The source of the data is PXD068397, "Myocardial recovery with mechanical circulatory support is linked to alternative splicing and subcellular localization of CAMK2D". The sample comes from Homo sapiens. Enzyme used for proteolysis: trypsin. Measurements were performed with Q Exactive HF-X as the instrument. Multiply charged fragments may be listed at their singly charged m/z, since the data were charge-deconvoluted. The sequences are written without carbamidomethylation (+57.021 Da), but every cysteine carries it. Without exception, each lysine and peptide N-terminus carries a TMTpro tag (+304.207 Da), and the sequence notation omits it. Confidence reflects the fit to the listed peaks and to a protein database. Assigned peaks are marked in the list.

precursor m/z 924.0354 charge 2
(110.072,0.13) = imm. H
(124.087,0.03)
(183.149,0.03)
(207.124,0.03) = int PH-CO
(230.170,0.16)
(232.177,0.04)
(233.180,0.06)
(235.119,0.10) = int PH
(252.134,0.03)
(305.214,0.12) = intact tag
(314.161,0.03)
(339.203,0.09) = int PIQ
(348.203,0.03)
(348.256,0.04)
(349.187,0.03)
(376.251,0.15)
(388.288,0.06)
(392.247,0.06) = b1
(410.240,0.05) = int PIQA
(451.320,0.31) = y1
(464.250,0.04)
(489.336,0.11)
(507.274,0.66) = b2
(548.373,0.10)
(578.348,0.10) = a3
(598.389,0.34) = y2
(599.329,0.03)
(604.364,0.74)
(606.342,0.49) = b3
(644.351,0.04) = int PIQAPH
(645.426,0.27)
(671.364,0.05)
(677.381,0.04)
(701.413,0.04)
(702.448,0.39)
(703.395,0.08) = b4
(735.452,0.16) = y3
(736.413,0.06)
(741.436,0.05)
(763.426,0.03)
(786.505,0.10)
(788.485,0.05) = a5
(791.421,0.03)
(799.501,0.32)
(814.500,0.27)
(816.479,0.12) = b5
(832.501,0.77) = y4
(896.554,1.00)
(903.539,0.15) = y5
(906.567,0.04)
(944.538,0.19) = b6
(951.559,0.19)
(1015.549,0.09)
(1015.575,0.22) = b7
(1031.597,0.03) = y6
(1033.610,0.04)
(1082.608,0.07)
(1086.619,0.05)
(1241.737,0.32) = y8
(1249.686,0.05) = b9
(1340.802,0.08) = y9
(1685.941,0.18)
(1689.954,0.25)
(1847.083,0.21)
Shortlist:
1) SDVPIQAPHFK - 99%
Mods: only the fixed ones; Backbone bonds with an ion: 10 of 10; Species: Homo sapiens; Residues the ladder does not order: none